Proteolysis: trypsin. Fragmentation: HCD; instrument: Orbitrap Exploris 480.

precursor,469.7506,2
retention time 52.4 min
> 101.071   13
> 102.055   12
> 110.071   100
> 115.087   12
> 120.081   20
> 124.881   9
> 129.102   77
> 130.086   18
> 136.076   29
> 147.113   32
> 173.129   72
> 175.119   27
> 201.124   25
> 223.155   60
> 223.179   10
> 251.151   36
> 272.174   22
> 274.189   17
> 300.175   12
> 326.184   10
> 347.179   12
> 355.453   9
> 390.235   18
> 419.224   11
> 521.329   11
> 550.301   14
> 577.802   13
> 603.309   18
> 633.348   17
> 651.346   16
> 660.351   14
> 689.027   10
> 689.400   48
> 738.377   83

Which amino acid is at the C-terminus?
Arginine (R).

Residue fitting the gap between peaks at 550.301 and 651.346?
The observed gap, 101.045, agrees with the residue mass of threonine (T), 101.048.

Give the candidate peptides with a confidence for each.
#1 TVSTFEVR - very high, 99%

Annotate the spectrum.
738.38 is y6 | 173.13 is a2 | 175.12 is y1 | 201.12 is b2 | 120.08 is imm(F) | 274.19 is y2 | 633.35 is y5-H2O | 651.35 is y5 | 550.30 is y4 | 102.06 is imm(E) | 419.22 is y7²⁺

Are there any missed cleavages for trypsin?
Missed cleavages: none.

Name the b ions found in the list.
b2.